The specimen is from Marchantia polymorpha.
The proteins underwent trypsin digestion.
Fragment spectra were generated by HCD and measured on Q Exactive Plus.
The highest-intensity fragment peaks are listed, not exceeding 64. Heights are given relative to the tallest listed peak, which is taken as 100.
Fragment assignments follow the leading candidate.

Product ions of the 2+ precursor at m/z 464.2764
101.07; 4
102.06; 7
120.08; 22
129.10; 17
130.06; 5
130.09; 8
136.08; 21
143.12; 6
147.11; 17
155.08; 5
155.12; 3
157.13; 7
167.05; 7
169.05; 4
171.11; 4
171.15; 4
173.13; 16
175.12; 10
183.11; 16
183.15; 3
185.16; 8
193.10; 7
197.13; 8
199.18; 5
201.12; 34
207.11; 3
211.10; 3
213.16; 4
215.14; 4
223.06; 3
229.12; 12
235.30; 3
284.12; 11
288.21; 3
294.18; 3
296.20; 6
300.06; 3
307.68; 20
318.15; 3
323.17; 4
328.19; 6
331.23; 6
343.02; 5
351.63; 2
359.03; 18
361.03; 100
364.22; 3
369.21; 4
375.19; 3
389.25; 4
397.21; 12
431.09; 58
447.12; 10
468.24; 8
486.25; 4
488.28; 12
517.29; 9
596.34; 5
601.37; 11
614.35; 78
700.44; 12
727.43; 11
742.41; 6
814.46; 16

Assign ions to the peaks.
147.11 is y_1, 331.23 is y_3, 517.29 is y_5, 614.35 is y_6, 307.68 is y_6++, 727.43 is y_7, 364.22 is y_7++, 814.46 is y_8, 201.12 is b_2, 129.10 is y_1-H2O, 130.09 is y_1-NH3, 596.34 is y_6-H2O, 183.11 is b_2-H2O, 296.20 is b_3-H2O, 173.13 is a_2, 284.12 is internal PGE, 397.21 is internal LPGE, 468.24 is internal PGELA, 102.06 is imm. E

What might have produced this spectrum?
LSLPGELAK [90%]

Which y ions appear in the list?
y1, y3, y5, y6, y7 and y8.

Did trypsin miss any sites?
Missed cleavages: none.

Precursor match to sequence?
Computed m/z 464.2791, giving -5.9 ppm error.